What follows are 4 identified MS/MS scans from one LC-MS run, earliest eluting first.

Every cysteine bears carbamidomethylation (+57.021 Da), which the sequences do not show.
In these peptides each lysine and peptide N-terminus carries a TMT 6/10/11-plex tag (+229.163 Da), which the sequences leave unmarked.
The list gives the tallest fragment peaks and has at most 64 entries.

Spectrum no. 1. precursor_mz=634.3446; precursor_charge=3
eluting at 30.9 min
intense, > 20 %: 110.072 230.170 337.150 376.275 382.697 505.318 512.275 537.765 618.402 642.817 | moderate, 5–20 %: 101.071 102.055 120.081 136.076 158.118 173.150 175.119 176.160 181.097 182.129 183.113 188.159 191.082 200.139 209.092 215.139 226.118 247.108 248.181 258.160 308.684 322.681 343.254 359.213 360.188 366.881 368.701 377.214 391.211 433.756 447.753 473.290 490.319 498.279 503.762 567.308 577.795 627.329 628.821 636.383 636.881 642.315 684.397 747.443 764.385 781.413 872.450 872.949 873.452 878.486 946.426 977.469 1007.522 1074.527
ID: EREHLEMELEK
How sure: 99%
Formula: C76[13C]8H139N19[15N]2O26S | Calculated mass: 1900.0130 Da | Residues the ladder does not order: none
Peak labels:
m/z 376.275: y1
m/z 505.318: y2
m/z 618.402: y3
m/z 747.443: y4
m/z 878.486: y5
m/z 1007.522: y6
m/z 359.213: b1
m/z 258.160: b2(2+)
m/z 322.681: b3(2+)
m/z 781.413: b4
m/z 391.211: b4(2+)
m/z 447.753: b5(2+)
m/z 512.275: b6(2+)
m/z 577.795: b7(2+)
m/z 642.315: b8(2+)
m/z 627.329: b3-17
m/z 764.385: b4-17
m/z 382.697: b4-17(2+)
m/z 503.762: b6-17(2+)
m/z 102.055: immonium E
m/z 110.072: immonium H
m/z 230.170: cleaved tag
m/z 642.817: b8(2+) iso1

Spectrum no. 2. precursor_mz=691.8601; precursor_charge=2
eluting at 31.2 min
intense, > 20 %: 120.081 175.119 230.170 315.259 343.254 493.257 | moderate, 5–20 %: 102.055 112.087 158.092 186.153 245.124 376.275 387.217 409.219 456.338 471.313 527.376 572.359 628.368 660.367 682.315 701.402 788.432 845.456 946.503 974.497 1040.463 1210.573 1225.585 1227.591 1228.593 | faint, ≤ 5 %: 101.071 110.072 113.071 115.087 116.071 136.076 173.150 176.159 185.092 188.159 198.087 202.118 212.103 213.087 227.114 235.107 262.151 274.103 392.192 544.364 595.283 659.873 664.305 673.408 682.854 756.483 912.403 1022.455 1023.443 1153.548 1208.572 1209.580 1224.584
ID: LQTESGEFSR
How sure: 99%
Formula: C56[13C]4H96N15[15N]O21 | Calculated mass: 1381.7040 Da | Species: Mus musculus | Residues the ladder does not order: none
Peak labels:
m/z 175.119: y1
m/z 262.151: y2
m/z 409.219: y3
m/z 595.283: y5
m/z 682.315: y6
m/z 912.403: y8
m/z 1040.463: y9
m/z 343.254: b1
m/z 471.313: b2
m/z 572.359: b3
m/z 701.402: b4
m/z 788.432: b5
m/z 845.456: b6
m/z 974.497: b7
m/z 158.092: y1-17
m/z 245.124: y2-17
m/z 392.192: y3-17
m/z 664.305: y6-18
m/z 1022.455: y9-18
m/z 1023.443: y9-17
m/z 315.259: a1
m/z 544.364: a3
m/z 673.408: a4
m/z 946.503: a7
m/z 682.854: prec-18(2+)
m/z 235.107: int(FS)
m/z 274.103: int(ESG)
m/z 101.071: immonium Q
m/z 102.055: immonium E
m/z 112.087: immonium R-17
m/z 120.081: immonium F
m/z 230.170: cleaved tag

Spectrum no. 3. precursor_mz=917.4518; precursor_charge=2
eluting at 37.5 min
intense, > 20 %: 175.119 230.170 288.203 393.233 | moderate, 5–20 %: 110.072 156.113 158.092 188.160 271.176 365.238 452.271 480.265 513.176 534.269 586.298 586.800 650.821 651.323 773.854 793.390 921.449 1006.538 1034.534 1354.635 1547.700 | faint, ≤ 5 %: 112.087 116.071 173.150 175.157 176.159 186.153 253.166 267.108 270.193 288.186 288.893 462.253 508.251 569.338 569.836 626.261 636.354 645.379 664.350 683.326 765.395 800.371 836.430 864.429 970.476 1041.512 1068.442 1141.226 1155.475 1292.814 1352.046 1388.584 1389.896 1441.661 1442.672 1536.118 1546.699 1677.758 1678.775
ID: YSPSEAGLHEMDIR
How sure: 99%
Formula: C76[13C]4H125N20[15N]O26S | Calculated mass: 1832.8930 Da | Species: Mus musculus | Residues the ladder does not order: P3-S4, M11-D12
Peak labels:
m/z 175.119: y1
m/z 288.203: y2
m/z 534.269: y4
m/z 800.371: y6
m/z 970.476: y8
m/z 1041.512: y9
m/z 1354.635: y12
m/z 1441.661: y13
m/z 393.233: b1
m/z 480.265: b2
m/z 664.350: b4
m/z 793.390: b5
m/z 864.429: b6
m/z 921.449: b7
m/z 1034.534: b8
m/z 586.298: b9(2+)
m/z 650.821: b10(2+)
m/z 1546.699: b12
m/z 773.854: b12(2+)
m/z 158.092: y1-17
m/z 270.193: y2-18
m/z 271.176: y2-17
m/z 462.253: b2-18
m/z 365.238: a1
m/z 452.271: a2
m/z 636.354: a4
m/z 765.395: a5
m/z 836.430: a6
m/z 1006.538: a8
m/z 267.108: int(HE)
m/z 513.176: int(HEMD)
m/z 110.072: immonium H
m/z 112.087: immonium R-17
m/z 230.170: cleaved tag
m/z 586.800: b9(2+) iso1
m/z 651.323: b10(2+) iso1
m/z 1442.672: y13 iso1
m/z 1547.700: b12 iso1

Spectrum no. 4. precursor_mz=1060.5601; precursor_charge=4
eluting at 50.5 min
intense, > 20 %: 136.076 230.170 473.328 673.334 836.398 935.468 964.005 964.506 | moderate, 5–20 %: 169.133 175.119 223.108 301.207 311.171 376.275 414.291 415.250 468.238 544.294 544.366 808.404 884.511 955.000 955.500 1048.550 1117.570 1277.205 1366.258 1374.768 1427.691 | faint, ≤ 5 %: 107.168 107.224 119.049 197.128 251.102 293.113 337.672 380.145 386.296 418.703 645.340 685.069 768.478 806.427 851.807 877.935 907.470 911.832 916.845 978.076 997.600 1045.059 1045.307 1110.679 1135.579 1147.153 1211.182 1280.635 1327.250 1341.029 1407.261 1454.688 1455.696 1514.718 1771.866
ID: GQEEYVLSYEPVNQQEVNYTRPVIILGPM[Oxidation]KDR
How sure: 90%
Formula: C183[13C]8H302N46[15N]2O58S | Calculated mass: 4238.2087 Da | Species: Mus musculus | Residues the ladder does not order: G1-Q2, Y9-E10, P11-D31
Peak labels:
m/z 175.119: y1
m/z 415.250: b2
m/z 544.294: b3
m/z 673.334: b4
m/z 836.398: b5
m/z 935.468: b6
m/z 1048.550: b7
m/z 1135.579: b8
m/z 1427.691: b10
m/z 884.511: y6-64
m/z 997.600: y7-64
m/z 1110.679: y8-64
m/z 1117.570: b8-18
m/z 1280.635: b9-18
m/z 645.340: a4
m/z 808.404: a5
m/z 907.470: a6
m/z 311.171: int(PVN)
m/z 380.145: int(SYE)
m/z 136.076: immonium Y
m/z 230.170: cleaved tag

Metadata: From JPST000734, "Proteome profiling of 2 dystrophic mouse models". The sample was prepared from Mus musculus. Digestion protease: trypsin. Measured on Q Exactive (HCD).